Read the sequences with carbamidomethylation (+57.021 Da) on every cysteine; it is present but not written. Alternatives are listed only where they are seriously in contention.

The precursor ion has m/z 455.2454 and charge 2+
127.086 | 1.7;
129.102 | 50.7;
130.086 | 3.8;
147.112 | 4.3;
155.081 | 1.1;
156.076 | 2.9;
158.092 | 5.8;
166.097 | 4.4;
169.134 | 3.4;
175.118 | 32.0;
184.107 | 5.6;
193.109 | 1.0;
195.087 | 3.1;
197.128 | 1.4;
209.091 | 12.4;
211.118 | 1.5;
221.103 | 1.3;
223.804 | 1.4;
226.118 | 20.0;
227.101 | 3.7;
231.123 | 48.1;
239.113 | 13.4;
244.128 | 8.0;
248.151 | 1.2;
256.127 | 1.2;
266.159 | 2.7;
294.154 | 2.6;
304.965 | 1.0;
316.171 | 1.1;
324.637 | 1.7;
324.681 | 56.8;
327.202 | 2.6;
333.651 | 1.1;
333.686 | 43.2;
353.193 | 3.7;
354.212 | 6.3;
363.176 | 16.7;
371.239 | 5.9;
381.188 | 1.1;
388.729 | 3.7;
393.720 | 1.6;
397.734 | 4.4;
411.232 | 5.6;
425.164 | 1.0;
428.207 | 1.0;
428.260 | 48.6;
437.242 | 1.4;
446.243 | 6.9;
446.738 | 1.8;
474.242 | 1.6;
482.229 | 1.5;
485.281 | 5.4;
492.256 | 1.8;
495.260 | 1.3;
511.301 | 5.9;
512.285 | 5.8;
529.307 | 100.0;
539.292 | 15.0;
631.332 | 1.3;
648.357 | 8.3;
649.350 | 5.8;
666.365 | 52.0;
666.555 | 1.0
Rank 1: DKHTGPVR
Match confidence: confident
Modifications: none
Chemical formula: C38H64N14O12
Calculated monoisotopic mass: 908.4828 Da
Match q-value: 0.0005
Source protein: Protein transport protein Sec31A (Sec31a, Q3UPL0)
Residues: 119-126
Order not fixed by the main ion series: P6-V7
Annotated peaks:
127.086  int. GP-CO
155.081  int. GP
158.092  y1-NH3
169.134  int. PV-CO
175.118  y1
197.128  int. PV
211.118  int. HT-CO
221.103  int. HT-H2O
226.118  b2-H2O
227.101  b2-NH3
239.113  int. HT
244.128  b2
256.127  int. TGP
266.159  int. KH
324.681  y6-H2O 2+
333.686  y6 2+
353.193  a3
354.212  y3-NH3
363.176  b3-H2O
371.239  y3
381.188  b3
388.729  y7-H2O 2+
397.734  y7 2+
411.232  y4-NH3
428.260  y4
446.243  p-H2O 2+
446.738  p-NH3 2+
482.229  b4
511.301  y5-H2O
512.285  y5-NH3
529.307  y5
648.357  y6-H2O
666.365  y6

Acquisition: This sample is of Mus musculus origin. Conditions of this sample: material: male germ cells; fraction: fraction 1. The peptides come from proteins digested with trypsin. Mass spectrometer: Q Exactive HF. Fragmentation method: HCD.